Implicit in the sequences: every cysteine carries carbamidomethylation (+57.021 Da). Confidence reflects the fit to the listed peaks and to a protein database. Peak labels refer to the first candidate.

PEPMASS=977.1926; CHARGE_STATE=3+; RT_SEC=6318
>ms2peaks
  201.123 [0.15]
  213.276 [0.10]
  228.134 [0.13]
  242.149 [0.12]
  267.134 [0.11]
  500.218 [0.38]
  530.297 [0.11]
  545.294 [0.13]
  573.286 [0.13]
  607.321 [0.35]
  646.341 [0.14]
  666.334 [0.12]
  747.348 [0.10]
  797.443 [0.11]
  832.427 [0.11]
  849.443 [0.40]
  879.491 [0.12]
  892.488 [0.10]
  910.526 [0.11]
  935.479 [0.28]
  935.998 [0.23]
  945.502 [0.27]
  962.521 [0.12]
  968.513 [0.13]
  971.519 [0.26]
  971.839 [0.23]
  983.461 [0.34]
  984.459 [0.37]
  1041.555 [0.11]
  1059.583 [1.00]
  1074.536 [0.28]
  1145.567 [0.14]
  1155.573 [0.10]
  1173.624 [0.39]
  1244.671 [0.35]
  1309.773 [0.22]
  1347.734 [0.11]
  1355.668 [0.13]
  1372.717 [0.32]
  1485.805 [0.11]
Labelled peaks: y(6) 607.321; y(8) 849.443; y(9) 962.521; y(10) 1059.583; y(10)^2+ 530.297; y(11) 1173.624; y(12) 1244.671; y(13) 1372.717; y(14) 1485.805; b(5) 545.294; b(6) 646.341; b(9) 945.502; b(10) 1074.536; y(2)-17 201.123; y(8)-17 832.427; internal QL 242.149
Candidate: KDTSITGELEKQLLQANPILEAFGNAK as its M+1 isotope, probability 55%; or KDTSITGELEKQ(+0.98)LLQANPILEAFGNAK, probability 30%
Either deamidation, or the instrument picked a heavier isotope.
Organism: Homo sapiens

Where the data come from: Sample organism: Homo sapiens. Experimental condition: material: lung tissue; clinical group: lung adenocarcinoma tumor; method: nanoLC-MS/MS, Q Exactive Plus, data-dependent, label-free. The protease used was trypsin. Spectra were acquired by HCD fragmentation.